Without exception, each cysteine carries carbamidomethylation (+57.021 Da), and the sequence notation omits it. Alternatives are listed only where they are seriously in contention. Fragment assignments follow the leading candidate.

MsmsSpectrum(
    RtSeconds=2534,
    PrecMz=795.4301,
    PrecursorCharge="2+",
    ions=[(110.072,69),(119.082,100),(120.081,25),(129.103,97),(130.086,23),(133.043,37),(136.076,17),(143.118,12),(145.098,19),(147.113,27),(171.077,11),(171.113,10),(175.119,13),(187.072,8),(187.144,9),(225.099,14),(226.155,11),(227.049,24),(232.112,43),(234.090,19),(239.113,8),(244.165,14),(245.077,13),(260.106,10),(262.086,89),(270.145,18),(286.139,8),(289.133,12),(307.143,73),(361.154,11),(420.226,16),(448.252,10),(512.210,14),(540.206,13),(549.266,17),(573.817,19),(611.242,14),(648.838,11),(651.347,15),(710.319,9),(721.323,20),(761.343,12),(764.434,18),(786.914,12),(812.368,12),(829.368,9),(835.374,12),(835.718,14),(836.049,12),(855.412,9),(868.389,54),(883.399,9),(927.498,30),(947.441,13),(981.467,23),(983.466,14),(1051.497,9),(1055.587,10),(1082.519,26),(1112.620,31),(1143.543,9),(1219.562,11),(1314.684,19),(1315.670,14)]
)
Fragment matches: 120.081 = immonium F, 136.076 = immonium Y, 175.119 = y1, 648.838 = y10-H2O²⁺, 651.347 = y5, 764.434 = y6, 786.914 = prec-NH3²⁺, 927.498 = y7, 1055.587 = y8, 1112.620 = y9, 1314.684 = y10
ID: KFW[+15.9949]GKYLYEIAR (40%)
Precursor neutral mass: 1588.846 Da

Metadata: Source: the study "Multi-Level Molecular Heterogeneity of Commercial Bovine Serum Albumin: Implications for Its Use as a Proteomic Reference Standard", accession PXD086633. Material from Bos taurus was analysed. For digestion, trypsin was used. Fragmentation was carried out by HCD, with Q Exactive as the instrument.